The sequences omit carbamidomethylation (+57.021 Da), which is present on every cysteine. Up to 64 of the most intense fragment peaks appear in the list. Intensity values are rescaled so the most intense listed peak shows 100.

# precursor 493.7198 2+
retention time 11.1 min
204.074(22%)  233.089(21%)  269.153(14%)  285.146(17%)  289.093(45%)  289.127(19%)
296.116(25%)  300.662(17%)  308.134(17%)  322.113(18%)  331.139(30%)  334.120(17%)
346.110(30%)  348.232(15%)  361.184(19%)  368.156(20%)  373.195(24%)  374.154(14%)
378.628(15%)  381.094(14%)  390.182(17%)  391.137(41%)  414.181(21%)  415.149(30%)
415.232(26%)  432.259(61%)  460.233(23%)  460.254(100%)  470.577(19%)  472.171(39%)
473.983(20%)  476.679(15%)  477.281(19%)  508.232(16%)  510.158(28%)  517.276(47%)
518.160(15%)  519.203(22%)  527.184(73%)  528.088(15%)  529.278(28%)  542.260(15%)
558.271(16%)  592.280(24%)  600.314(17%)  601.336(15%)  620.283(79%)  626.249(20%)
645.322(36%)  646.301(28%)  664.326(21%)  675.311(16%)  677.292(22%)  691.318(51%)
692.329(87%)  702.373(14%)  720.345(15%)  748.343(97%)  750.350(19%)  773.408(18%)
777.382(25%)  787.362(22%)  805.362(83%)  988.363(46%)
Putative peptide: KTMVCAGGY - confident
Modified residues: only the fixed ones
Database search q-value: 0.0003
From protein: Chymotrypsin-like elastase family member 3A (CELA3A, P09093)
Observed mass: 985.425 Da
Termini: one end was not made by the enzyme
Explained peaks:
  296.12 y3
  527.18 y5
  626.25 y6
  361.18 b3
  460.25 b4
  620.28 b5
  691.32 b6
  748.34 b7
  805.36 b8
  787.36 b8-H2O
  432.26 a4
  720.35 a7
  289.09 int CAG
  331.14 int VCA

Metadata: Proteolysis was carried out with trypsin.